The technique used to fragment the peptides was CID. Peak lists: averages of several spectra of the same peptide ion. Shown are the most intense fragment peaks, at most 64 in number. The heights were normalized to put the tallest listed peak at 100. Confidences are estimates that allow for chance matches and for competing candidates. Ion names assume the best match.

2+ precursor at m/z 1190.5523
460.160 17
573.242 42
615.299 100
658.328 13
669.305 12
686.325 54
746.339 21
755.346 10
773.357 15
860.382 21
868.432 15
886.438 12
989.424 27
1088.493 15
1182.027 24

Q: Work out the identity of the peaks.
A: 460.160 b4, 573.242 b5, 615.299 y5, 658.328 a6, 669.305 b6-NH3, 686.325 b6, 746.339 y6, 755.346 b7-H2O, 773.357 b7, 860.382 y7, 868.432 b8-H2O, 886.438 b8, 989.424 y8, 1088.493 y9, 1182.027 parent-NH3 2+

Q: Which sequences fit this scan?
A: NETDLISLDQYVENMPENQK, probability 99%

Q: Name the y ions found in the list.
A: y5, y6, y7, y8 and y9.